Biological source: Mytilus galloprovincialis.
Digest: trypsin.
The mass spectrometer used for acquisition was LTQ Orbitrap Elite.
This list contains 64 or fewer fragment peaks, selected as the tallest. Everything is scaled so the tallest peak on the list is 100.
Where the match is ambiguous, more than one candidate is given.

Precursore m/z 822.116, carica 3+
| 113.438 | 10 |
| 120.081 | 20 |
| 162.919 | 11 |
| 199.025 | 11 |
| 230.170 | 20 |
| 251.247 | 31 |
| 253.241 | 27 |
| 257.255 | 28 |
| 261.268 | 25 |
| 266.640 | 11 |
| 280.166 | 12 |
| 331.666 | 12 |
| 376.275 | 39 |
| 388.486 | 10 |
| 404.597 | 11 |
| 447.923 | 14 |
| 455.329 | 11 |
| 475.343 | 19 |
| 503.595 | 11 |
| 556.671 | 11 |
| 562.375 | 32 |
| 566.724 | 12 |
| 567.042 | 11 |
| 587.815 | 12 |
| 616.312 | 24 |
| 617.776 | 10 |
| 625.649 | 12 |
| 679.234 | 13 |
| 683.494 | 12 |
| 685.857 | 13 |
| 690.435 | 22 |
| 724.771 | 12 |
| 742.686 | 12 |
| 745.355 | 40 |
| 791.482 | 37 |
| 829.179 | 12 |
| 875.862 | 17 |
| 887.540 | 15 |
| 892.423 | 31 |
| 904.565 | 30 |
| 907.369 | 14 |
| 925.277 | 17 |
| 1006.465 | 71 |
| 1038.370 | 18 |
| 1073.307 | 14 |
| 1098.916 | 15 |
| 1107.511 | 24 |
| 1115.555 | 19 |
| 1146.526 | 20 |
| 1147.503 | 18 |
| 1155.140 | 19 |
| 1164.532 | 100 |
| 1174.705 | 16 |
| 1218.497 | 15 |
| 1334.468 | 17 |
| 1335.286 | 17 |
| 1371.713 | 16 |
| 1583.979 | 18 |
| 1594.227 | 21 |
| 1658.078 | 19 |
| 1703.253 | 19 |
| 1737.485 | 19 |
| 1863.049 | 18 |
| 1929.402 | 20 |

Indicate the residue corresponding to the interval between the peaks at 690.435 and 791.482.
The peaks are 101.047 apart, matching threonine (T) with residue mass 101.048.

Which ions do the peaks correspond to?
376.275 y1, 475.343 y2, 562.375 y3, 690.435 y4, 791.482 y5, 904.565 y6, 616.312 b3, 745.355 b4, 892.423 b5, 1006.465 b6, 1107.511 b7, 1164.532 b8, 887.540 y6-NH3, 1146.526 b8-H2O, 1147.503 b8-NH3, 120.081 imm F, 230.170 intact tag

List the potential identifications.
#1 (+229.16)-EQEEFNTGPLSVLTQSVK(+229.16) [very strong]

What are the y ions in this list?
y1, y2, y3, y4, y5 and y6.